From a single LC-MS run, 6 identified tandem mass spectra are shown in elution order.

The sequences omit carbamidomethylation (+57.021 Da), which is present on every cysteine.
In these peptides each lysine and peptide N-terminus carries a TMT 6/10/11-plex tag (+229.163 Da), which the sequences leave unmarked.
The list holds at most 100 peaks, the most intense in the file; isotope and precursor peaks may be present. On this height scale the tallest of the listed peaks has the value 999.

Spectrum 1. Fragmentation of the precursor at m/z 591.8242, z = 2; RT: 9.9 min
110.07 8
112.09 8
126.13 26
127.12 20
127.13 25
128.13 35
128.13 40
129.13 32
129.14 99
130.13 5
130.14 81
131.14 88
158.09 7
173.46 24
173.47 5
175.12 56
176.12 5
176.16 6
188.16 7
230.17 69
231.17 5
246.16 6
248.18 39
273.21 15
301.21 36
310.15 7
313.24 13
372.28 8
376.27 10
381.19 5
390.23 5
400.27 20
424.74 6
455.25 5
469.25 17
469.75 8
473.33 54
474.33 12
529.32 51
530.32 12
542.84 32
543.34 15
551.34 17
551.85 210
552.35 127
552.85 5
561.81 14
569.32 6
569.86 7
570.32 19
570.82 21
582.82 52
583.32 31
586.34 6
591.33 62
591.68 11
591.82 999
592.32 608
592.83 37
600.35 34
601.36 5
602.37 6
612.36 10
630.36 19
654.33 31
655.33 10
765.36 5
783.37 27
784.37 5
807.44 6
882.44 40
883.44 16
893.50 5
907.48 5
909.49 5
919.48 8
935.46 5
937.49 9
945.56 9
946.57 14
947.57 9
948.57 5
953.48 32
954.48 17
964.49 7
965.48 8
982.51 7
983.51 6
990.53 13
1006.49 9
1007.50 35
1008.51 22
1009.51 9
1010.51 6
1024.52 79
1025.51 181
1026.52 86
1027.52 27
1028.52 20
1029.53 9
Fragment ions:
110.07 → imm(H)
112.09 → imm(R-NH3)
126.13 → reporter ion
127.12 → reporter ion
127.13 → reporter ion
128.13 → reporter ion
128.13 → reporter ion
129.13 → reporter ion
129.14 → reporter ion
130.13 → reporter ion
130.14 → reporter ion
131.14 → reporter ion
158.09 → y1-NH3+
175.12 → y1+
176.12 → y1+ isotope
230.17 → cleaved tag
231.17 → cleaved tag isotope
246.16 → y2+
273.21 → a1+
301.21 → b1+
372.28 → a2+
400.27 → b2+
469.25 → b7++
469.75 → b7++ isotope
529.32 → b3+
530.32 → b3+ isotope
582.82 → parent-H2O++
583.32 → parent-H2O++ isotope
591.82 → parent++
592.32 → parent++ isotope
592.83 → parent++ 2nd isotope
600.35 → b4+
601.36 → b4+ isotope
654.33 → y6+
655.33 → y6+ isotope
765.36 → y7-H2O+
783.37 → y7+
784.37 → y7+ isotope
882.44 → y8+
883.44 → y8+ isotope
909.49 → a7+
919.48 → b7-H2O+
937.49 → b7+
990.53 → b8-H2O+
Sequences that fit:
1. AVEAHAEAR | very high
Taxon: Chaetomium thermophilum

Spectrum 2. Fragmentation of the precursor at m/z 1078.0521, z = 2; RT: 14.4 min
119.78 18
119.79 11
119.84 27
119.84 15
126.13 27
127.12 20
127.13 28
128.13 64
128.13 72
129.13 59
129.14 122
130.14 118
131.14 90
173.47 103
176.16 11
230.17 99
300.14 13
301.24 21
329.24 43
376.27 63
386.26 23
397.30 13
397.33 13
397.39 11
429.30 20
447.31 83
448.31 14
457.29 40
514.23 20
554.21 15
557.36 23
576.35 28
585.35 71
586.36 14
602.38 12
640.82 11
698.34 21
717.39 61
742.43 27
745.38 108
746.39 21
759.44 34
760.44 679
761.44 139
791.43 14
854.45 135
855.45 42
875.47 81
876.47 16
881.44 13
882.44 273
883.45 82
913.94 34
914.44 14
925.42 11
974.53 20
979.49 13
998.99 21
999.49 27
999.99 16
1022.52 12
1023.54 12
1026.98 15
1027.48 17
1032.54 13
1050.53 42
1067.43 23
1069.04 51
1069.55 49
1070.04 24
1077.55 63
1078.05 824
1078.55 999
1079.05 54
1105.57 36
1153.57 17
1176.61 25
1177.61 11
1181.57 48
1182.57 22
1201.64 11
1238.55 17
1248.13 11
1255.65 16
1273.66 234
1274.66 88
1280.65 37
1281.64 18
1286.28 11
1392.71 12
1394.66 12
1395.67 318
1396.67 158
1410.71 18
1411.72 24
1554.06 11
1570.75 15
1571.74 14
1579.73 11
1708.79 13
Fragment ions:
126.13 → reporter ion
127.12 → reporter ion
127.13 → reporter ion
128.13 → reporter ion
128.13 → reporter ion
129.13 → reporter ion
129.14 → reporter ion
130.14 → reporter ion
131.14 → reporter ion
230.17 → cleaved tag
300.14 → int PAM
301.24 → a1+
329.24 → b1+
376.27 → y1+
386.26 → b2+
429.30 → a3+
447.31 → y2+
448.31 → y2+ isotope
457.29 → b3+
514.23 → int PAMVD
557.36 → a4+
576.35 → y3+
585.35 → b4+
586.36 → b4+ isotope
640.82 → b10++
698.34 → b11++
717.39 → a5+
742.43 → y5-H2O+
745.38 → b5+
746.39 → b5+ isotope
760.44 → y5+
761.44 → y5+ isotope
854.45 → a6+
855.45 → a6+ isotope
875.47 → y6+
876.47 → y6+ isotope
882.44 → b6+
883.45 → b6+ isotope
913.94 → y15++
914.44 → y15++ isotope
974.53 → y7+
979.49 → b7+
1050.53 → b8+
1069.04 → parent-H2O++
1069.55 → parent-H2O++ isotope
1070.04 → parent-H2O++ 2nd isotope
1078.05 → parent++
1078.55 → parent++ isotope
1079.05 → parent++ 2nd isotope
1105.57 → y8+
1153.57 → a9+
1176.61 → y9+
1177.61 → y9+ isotope
1181.57 → b9+
1182.57 → b9+ isotope
1255.65 → y10-H2O+
1273.66 → y10+
1274.66 → y10+ isotope
1280.65 → b10+
1392.71 → y11-H2O+
1395.67 → b11+
1396.67 → b11+ isotope
1410.71 → y11+
1570.75 → y12+
1571.74 → y12+ isotope
1708.79 → b14+
Sequences that fit:
1. VGAQCHPAMVDPSEAK | very high
Taxon: Chaetomium thermophilum

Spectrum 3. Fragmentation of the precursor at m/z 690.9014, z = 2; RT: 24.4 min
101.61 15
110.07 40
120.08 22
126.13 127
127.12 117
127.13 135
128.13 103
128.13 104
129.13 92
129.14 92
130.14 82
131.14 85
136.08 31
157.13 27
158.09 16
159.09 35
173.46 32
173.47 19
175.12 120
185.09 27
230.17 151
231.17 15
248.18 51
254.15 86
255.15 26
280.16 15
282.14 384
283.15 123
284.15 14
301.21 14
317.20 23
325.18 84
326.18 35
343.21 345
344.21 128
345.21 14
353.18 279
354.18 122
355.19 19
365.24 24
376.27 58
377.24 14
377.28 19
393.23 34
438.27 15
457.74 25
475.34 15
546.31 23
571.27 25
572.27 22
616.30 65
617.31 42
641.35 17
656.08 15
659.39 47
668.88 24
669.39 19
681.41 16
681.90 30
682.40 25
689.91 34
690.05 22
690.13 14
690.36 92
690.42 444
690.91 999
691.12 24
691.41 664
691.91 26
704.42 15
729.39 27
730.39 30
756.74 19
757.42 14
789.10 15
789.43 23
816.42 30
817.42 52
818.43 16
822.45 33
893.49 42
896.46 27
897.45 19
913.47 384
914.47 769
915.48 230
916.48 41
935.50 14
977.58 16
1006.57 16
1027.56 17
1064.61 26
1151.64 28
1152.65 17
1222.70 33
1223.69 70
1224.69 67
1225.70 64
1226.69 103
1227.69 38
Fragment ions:
126.13 → reporter ion
127.12 → reporter ion
127.13 → reporter ion
128.13 → reporter ion
128.13 → reporter ion
129.13 → reporter ion
129.14 → reporter ion
130.14 → reporter ion
131.14 → reporter ion
136.08 → imm(Y)
158.09 → y1-NH3+
175.12 → y1+
230.17 → cleaved tag
231.17 → cleaved tag isotope
317.20 → b1+
546.31 → b4+
659.39 → b5+
681.90 → parent-H2O++
682.40 → parent-H2O++ isotope
690.91 → parent++
691.41 → parent++ isotope
691.91 → parent++ 2nd isotope
704.42 → y6-H2O+
822.45 → b6+
893.49 → b7+
977.58 → y9+
1006.57 → b8+
1064.61 → y10+
Sequences that fit:
1. SSAALYALTVR | high
Taxon: Chaetomium thermophilum

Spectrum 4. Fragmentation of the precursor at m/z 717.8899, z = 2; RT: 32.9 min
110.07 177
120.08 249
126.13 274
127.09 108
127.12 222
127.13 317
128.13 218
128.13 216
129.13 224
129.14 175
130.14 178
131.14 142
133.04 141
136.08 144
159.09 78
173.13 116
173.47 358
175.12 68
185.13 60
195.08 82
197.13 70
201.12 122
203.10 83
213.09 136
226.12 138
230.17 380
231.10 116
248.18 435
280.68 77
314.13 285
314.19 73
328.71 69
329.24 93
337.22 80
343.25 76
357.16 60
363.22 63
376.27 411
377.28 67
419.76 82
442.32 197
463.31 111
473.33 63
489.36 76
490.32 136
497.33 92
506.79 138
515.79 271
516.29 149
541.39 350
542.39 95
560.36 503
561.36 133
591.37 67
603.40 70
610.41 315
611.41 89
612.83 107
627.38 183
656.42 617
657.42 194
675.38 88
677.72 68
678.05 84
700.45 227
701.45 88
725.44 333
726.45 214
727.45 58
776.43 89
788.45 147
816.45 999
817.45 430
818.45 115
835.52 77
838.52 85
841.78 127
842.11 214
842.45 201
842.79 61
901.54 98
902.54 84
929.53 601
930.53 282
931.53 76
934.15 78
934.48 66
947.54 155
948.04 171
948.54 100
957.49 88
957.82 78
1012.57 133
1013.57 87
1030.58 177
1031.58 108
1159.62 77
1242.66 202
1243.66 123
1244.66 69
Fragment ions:
126.13 → reporter ion
127.12 → reporter ion
127.13 → reporter ion
128.13 → reporter ion
128.13 → reporter ion
129.13 → reporter ion
129.14 → reporter ion
130.14 → reporter ion
131.14 → reporter ion
133.04 → imm(C(cam))
230.17 → cleaved tag
329.24 → b1+
442.32 → b2+
541.39 → b3+
542.39 → b3+ isotope
656.42 → b4+
657.42 → b4+ isotope
788.45 → a5+
816.45 → b5+
817.45 → b5+ isotope
818.45 → b5+ 2nd isotope
901.54 → a6+
902.54 → a6+ isotope
929.53 → b6+
930.53 → b6+ isotope
931.53 → b6+ 2nd isotope
1012.57 → b7-H2O+
1013.57 → b7-H2O+ isotope
1030.58 → b7+
1031.58 → b7+ isotope
1159.62 → b8+
1242.66 → b9-H2O+
1243.66 → b9-H2O+ isotope
1244.66 → b9-H2O+ 2nd isotope
Sequences that fit:
1. VLVDCLTETVG | very high
Taxon: Chaetomium thermophilum

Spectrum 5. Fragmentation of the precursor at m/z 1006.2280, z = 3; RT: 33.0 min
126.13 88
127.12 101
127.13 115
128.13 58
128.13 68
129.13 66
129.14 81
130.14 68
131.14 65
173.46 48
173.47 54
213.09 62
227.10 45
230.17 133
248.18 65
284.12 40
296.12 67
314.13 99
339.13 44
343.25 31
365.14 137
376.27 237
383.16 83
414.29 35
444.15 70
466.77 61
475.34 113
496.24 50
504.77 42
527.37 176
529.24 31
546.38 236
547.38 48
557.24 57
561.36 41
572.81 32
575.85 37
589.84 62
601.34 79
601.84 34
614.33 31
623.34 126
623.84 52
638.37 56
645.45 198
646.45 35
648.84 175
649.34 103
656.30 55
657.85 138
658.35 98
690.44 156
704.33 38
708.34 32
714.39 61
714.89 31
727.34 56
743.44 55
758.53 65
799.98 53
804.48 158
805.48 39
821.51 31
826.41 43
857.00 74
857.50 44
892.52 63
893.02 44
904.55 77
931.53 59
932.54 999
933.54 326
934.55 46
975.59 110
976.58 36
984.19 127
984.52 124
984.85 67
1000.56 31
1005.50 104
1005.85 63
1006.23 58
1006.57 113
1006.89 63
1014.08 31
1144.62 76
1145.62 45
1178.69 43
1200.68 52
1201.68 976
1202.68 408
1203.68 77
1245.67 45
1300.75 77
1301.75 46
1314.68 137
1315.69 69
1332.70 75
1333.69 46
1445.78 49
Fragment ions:
126.13 → reporter ion
127.12 → reporter ion
127.13 → reporter ion
128.13 → reporter ion
128.13 → reporter ion
129.13 → reporter ion
129.14 → reporter ion
130.14 → reporter ion
131.14 → reporter ion
213.09 → int PD
227.10 → int PE
230.17 → cleaved tag
284.12 → int PEG
296.12 → int PDT-H2O
314.13 → int PDT
343.25 → b1+
376.27 → y1+
414.29 → b2+
444.15 → int PEGC
475.34 → y2+
527.37 → b3+
546.38 → y3+
547.38 → y3+ isotope
557.24 → int PEGCI
601.34 → y9++
601.84 → y9++ isotope
645.45 → y4+
646.45 → y4+ isotope
656.30 → int PEGCIV
690.44 → b4+
758.53 → y5+
804.48 → b5+
805.48 → b5+ isotope
904.55 → a6+
932.54 → b6+
933.54 → b6+ isotope
934.55 → b6+ 2nd isotope
975.59 → y7+
976.58 → y7+ isotope
1000.56 → parent-NH3+++
1006.23 → parent+++
1006.57 → parent+++ isotope
1006.89 → parent+++ 2nd isotope
1144.62 → b8+
1145.62 → b8+ isotope
1201.68 → y9+
1202.68 → y9+ isotope
1203.68 → y9+ 2nd isotope
1245.67 → b9+
1300.75 → y10+
1301.75 → y10+ isotope
1314.68 → b10-H2O+
1315.69 → b10-H2O+ isotope
1332.70 → b10+
1333.69 → b10+ isotope
1445.78 → b11+
Sequences that fit:
1. LAIYNQPDTSILSAVPEGCIVAVK | very high
Taxon: Chaetomium thermophilum

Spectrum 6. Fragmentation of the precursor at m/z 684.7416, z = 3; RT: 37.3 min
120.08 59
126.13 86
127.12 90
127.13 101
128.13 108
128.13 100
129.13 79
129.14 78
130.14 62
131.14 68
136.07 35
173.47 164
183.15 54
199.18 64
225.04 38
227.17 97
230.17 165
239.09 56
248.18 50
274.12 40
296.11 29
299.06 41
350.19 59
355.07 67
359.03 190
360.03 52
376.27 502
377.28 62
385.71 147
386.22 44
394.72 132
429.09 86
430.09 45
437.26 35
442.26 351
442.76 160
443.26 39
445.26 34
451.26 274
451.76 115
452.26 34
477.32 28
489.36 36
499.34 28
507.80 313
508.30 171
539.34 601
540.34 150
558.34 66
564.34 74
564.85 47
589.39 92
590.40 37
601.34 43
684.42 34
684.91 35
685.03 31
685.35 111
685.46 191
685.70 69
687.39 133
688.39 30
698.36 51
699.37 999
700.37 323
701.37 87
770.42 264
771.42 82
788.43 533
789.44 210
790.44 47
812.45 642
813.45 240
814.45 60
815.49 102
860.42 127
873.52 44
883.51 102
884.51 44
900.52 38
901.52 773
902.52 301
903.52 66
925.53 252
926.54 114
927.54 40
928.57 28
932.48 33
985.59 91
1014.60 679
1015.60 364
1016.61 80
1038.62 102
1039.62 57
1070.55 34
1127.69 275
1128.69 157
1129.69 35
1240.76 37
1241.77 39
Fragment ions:
126.13 → reporter ion
127.12 → reporter ion
127.13 → reporter ion
128.13 → reporter ion
128.13 → reporter ion
129.13 → reporter ion
129.14 → reporter ion
130.14 → reporter ion
131.14 → reporter ion
136.07 → imm(Y)
199.18 → int IL-CO
227.17 → int IL
230.17 → cleaved tag
274.12 → int LC
350.19 → y3++
376.27 → y1+
377.28 → y1+ isotope
445.26 → b2+
539.34 → y2+
540.34 → y2+ isotope
558.34 → b3+
687.39 → b4+
688.39 → b4+ isotope
699.37 → y3+
700.37 → y3+ isotope
701.37 → y3+ 2nd isotope
770.42 → b5-H2O+
771.42 → b5-H2O+ isotope
788.43 → b5+
789.44 → b5+ isotope
790.44 → b5+ 2nd isotope
812.45 → y4+
813.45 → y4+ isotope
873.52 → a6+
883.51 → b6-H2O+
884.51 → b6-H2O+ isotope
901.52 → b6+
902.52 → b6+ isotope
903.52 → b6+ 2nd isotope
925.53 → y5+
926.54 → y5+ isotope
927.54 → y5+ 2nd isotope
1014.60 → b7+
1015.60 → b7+ isotope
1016.61 → b7+ 2nd isotope
1038.62 → y6+
1039.62 → y6+ isotope
1127.69 → b8+
1128.69 → b8+ isotope
1129.69 → b8+ 2nd isotope
1240.76 → b9+
1241.77 → b9+ isotope
Sequences that fit:
1. QSLETILLLLCYK | very high
Taxon: Chaetomium thermophilum

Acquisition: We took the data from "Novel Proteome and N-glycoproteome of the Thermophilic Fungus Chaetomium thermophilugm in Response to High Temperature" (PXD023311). The analysed material came from Thermochaetoides thermophila. Sample conditions: strain: CGMCC 3.17990; material: mycelium; medium: CCM medium; time: 3 days growth; temperature: 30, 50 and 55 °C mixed in one TMT set; fraction: 14. The proteins underwent trypsin digestion. MS2 spectra: HCD, acquired on Q Exactive Plus.